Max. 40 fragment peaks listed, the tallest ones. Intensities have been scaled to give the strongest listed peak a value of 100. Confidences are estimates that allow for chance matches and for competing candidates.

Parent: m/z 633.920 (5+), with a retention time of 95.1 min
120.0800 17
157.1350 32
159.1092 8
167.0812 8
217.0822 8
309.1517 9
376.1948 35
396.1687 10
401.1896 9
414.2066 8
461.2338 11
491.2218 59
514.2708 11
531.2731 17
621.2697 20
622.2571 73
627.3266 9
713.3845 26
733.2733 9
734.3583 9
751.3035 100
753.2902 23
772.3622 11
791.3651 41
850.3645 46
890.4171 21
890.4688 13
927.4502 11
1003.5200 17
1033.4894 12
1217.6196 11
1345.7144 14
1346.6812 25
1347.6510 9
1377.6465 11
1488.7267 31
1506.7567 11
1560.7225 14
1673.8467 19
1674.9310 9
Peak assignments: 751.30: y6 | 622.26: y5 | 491.22: y4 | 850.36: y7 | 376.19: y3 | 157.14: a2 | 120.08: imm(F) | 461.23: b4 | 217.08: DT internal
Peptide candidates:
1) AIFEEELRDLQSQIKDTSVIVEMDNSR, possible
Measured neutral mass: 3164.564 Da

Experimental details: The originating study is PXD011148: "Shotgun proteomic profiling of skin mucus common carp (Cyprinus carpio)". The analysed material came from Cyprinus carpio. Sample conditions: material: skin mucus; treatment: non-exposed control; group: non-exposed control. Digest: trypsin. For these measurements the instrument was TripleTOF 5600.